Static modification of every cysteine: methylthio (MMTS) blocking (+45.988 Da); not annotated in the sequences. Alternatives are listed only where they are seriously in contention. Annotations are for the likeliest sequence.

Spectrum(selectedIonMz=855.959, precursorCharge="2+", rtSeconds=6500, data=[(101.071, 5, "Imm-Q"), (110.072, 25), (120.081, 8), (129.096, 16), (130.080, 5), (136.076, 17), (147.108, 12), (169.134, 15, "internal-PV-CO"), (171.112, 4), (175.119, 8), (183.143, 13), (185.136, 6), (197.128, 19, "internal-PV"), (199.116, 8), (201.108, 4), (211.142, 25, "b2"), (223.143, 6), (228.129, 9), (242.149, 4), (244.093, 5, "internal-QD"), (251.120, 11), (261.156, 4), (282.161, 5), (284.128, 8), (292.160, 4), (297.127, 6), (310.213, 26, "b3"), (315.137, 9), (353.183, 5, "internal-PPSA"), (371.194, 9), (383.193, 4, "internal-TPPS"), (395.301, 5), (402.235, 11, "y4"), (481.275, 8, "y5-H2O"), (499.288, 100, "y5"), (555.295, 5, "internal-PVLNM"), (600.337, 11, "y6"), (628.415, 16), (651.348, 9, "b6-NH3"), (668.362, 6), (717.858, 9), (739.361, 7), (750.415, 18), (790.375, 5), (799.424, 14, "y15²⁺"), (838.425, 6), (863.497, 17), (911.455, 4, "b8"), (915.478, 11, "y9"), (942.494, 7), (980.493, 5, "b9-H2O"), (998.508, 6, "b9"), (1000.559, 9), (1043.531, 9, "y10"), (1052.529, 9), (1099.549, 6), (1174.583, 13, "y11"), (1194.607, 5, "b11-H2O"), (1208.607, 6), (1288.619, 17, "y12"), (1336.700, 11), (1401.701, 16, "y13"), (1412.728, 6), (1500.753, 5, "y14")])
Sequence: IPVLNMQDSLTPPSAK
Conf.: 0.99
Modifications: none | Molecular formula: C75H127N19O24S | Intensity explained: 51% | Measured neutral mass: 1709.903 Da | Residues whose order the peaks leave open: P13-K16

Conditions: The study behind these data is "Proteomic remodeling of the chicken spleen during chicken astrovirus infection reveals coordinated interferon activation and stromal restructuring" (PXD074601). Taxonomy: Gallus gallus. Conditions of this sample: strain: specific-pathogen-free White Leghorn; material: spleen; time: 4 days post-infection. Proteolysis was carried out with trypsin. Which instrument? Q Exactive.